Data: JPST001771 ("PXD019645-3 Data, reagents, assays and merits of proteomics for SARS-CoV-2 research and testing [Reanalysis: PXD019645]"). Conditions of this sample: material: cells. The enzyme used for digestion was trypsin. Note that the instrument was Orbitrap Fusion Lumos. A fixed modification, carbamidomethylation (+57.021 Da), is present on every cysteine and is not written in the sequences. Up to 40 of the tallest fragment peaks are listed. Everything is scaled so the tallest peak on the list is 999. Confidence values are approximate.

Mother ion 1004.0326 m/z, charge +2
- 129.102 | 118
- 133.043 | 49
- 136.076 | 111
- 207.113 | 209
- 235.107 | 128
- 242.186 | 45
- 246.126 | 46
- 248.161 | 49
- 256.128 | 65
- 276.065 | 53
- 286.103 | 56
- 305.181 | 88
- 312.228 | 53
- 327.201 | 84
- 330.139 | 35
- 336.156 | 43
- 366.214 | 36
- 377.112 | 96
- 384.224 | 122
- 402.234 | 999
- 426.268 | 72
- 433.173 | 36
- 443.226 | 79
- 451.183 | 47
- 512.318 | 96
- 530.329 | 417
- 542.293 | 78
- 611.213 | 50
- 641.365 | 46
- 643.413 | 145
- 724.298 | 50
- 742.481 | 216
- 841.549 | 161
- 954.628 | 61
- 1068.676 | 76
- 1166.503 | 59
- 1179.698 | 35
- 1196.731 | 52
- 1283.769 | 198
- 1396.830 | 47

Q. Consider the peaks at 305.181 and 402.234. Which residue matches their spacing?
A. Subtraction gives 97.053, which matches the residue mass of proline (P) (97.053).

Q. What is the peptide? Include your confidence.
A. AYTDCLSQNLVVIKPGTK - almost certain

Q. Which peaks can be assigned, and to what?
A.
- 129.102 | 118 [y1-H2O]
- 133.043 | 49 [C(cam) immonium]
- 136.076 | 111 [Y immonium]
- 207.113 | 209 [a2]
- 235.107 | 128 [b2]
- 242.186 | 45 [internal IK]
- 246.126 | 46 [?]
- 248.161 | 49 [y2]
- 256.128 | 65 [internal PGT]
- 276.065 | 53 [internal DC]
- 286.103 | 56 [?]
- 305.181 | 88 [y3]
- 312.228 | 53 [internal LVV]
- 327.201 | 84 [internal NLV]
- 330.139 | 35 [internal SQN]
- 336.156 | 43 [b3]
- 366.214 | 36 [?]
- 377.112 | 96 [internal TDC]
- 384.224 | 122 [y4-H2O]
- 402.234 | 999 [y4]
- 426.268 | 72 [internal NLVV]
- 433.173 | 36 [b4-H2O]
- 443.226 | 79 [internal LSQN]
- 451.183 | 47 [b4]
- 512.318 | 96 [y5-H2O]
- 530.329 | 417 [y5]
- 542.293 | 78 [?]
- 611.213 | 50 [b5]
- 641.365 | 46 [?]
- 643.413 | 145 [y6]
- 724.298 | 50 [b6]
- 742.481 | 216 [y7]
- 841.549 | 161 [y8]
- 954.628 | 61 [y9]
- 1068.676 | 76 [y10]
- 1166.503 | 59 [b10]
- 1179.698 | 35 [y11-NH3]
- 1196.731 | 52 [y11]
- 1283.769 | 198 [y12]
- 1396.830 | 47 [y13]

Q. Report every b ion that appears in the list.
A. b2, b3, b4, b5, b6 and b10.

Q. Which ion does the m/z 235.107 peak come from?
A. The ion at m/z 235.107 is b2, corresponding to the first 2 residues (AY), charge 1+.